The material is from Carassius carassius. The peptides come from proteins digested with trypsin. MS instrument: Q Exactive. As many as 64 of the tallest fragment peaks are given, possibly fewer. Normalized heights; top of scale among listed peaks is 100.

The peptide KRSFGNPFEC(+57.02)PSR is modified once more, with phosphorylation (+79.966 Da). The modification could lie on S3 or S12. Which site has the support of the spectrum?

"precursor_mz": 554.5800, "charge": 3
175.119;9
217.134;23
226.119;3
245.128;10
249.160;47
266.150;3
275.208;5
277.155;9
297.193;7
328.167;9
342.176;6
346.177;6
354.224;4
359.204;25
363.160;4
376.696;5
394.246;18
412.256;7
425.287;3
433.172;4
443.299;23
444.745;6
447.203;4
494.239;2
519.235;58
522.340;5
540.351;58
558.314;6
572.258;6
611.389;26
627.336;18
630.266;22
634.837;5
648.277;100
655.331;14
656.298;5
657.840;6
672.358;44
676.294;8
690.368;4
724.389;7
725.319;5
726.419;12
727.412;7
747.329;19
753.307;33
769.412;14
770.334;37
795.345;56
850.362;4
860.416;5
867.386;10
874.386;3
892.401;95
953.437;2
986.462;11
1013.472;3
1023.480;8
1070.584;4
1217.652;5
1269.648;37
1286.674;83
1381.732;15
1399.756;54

The site turns out to be S3: KRS(+79.97)FGNPFEC(+57.02)PSR. The evidence from y4 at 519.235, y5 at 648.277 and y7 at 892.401 fits S3 and not S12.

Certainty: confident, 99%
Fragment matches:
y1: 175.12
y3: 359.20
y4: 519.24
y5: 648.28
y6: 795.35
y7: 892.40
b5: 656.30
b6: 770.33
b7: 867.39
b9 2+: 572.26
y3-NH3: 342.18
y5-H2O: 630.27
y7-H2O: 874.39
b3-H3PO4: 354.22
b5-H3PO4: 558.31
b6-H3PO4: 672.36
b6-NH3: 753.31
b7-H3PO4: 769.41
b7-NH3: 850.36
int PF-CO: 217.13
int PF: 245.13